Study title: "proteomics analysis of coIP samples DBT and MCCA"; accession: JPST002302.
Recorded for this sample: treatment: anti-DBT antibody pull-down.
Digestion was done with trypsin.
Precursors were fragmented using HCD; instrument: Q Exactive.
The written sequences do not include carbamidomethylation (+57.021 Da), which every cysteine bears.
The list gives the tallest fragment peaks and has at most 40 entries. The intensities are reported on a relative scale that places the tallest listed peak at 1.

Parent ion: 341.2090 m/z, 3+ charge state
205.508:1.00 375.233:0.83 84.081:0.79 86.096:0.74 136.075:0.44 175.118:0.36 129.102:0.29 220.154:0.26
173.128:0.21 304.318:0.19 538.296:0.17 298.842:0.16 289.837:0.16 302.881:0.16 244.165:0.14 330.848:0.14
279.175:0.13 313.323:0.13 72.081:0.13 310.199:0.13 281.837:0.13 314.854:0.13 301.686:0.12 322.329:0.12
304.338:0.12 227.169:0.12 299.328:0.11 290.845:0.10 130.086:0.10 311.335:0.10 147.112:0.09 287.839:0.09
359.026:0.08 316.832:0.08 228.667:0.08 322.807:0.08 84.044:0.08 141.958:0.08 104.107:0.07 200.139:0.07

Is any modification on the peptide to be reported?
No modifications to list.

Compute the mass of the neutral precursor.
From (m/z − 1.00728) × 3 we get 1020.605 Da.

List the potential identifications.
#1 KKNIYSIR: 0.90

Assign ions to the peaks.
y1 = 175.118, y3 = 375.233, y4 = 538.296, b2²⁺ = 129.102, Imm-K-NH3 = 84.081, Imm-L/I = 86.096, Imm-Y = 136.075

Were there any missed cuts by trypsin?
2: after K1 and K2.